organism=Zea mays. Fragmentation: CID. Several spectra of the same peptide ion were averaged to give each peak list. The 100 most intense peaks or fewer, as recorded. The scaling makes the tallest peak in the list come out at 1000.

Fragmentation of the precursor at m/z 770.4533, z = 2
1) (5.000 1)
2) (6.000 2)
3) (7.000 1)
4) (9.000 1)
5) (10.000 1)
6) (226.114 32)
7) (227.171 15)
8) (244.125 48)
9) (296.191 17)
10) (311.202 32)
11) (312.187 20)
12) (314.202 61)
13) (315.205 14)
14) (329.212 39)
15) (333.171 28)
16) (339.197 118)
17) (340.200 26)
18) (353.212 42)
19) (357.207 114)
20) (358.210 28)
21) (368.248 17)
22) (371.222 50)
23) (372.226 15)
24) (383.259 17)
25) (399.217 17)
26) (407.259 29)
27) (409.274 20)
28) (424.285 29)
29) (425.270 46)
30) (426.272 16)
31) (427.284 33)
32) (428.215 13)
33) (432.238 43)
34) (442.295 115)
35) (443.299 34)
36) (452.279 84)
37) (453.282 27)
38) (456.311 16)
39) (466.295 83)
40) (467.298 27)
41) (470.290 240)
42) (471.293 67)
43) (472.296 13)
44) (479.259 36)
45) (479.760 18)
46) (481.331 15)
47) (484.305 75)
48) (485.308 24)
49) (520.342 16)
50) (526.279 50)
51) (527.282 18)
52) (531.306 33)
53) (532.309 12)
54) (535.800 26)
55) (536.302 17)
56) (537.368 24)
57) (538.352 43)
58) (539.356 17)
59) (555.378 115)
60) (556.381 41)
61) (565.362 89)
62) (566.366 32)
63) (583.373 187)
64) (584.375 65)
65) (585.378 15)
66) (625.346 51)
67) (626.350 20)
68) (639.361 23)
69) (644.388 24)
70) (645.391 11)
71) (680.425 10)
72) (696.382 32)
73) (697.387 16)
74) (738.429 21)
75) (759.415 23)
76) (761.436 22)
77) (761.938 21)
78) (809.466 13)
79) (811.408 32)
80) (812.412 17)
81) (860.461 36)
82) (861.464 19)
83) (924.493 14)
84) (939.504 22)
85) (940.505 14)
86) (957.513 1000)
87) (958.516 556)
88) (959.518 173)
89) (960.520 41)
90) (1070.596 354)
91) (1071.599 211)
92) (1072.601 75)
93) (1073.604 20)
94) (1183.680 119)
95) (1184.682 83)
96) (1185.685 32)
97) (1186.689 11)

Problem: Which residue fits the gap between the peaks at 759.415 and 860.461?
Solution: The gap comes to 101.046. The residue that fits is threonine (T), residue mass 101.048.

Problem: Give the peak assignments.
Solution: 333.17 [y3 +ADK] | 432.24 [y4 +V] | 531.31 [y5 +V] | 644.39 [y6 +I] | 759.42 [y7 +D] | 860.46 [y8 +T] | 957.51 [y9 +P] | 479.26 [y9^2] | 1070.60 [y10 +L] | 535.80 [y10^2] | 1183.68 [y11 +L] | 244.13 [b3 +GVS] | 357.21 [b4 +L] | 470.29 [b5 +L] | 583.37 [b6 +L] | 680.43 [b7 +P] | 939.50 [y9-H2O] | 226.11 [b3-H2O] | 339.20 [b4-H2O] | 452.28 [b5-H2O] | 565.36 [b6-H2O] | 329.21 [a4] | 442.30 [a5] | 555.38 [a6] | 761.44 [prec-H2O^2] | 227.17 [internal-LL] | 296.19 [internal-SLL-H2O] | 312.19 [internal-LPT] | 314.20 [internal-SLL] | 383.26 [internal-IVVA] | 425.27 [internal-LLPT] | 427.28 [internal-SLLL] | 526.28 [internal-PTDIV] | 625.35 [internal-PTDIVV] | 315.21 [internal-SLL M+1] | 340.20 [b4-H2O M+1] | 358.21 [b4 M+1] | 426.27 [internal-LLPT M+1] | 443.30 [a5 M+1] | 453.28 [b5-H2O M+1] | 471.29 [b5 M+1] | 472.30 [b5 M+2] | 479.76 [y9^2 M+1] | 527.28 [internal-PTDIV M+1] | 532.31 [y5 M+1] | 536.30 [y10^2 M+1] | 556.38 [a6 M+1] | 566.37 [b6-H2O M+1] | 584.38 [b6 M+1] | 585.38 [b6 M+2] | 626.35 [internal-PTDIVV M+1] | 645.39 [y6 M+1] | 761.94 [prec-H2O^2 M+1] | 861.46 [y8 M+1] | 940.51 [y9-H2O M+1] | 958.52 [y9 M+1] | 959.52 [y9 M+2] | 960.52 [y9 M+3] | 1071.60 [y10 M+1] | 1072.60 [y10 M+2] | 1073.60 [y10 M+3] | 1184.68 [y11 M+1] | 1185.69 [y11 M+2] | 1186.69 [y11 M+3]

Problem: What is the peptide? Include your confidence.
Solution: GVSLLLPTDIVVADK
ID confidence: very high

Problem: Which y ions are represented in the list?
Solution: y3, y4, y5, y6, y7, y8, y9, y10 and y11.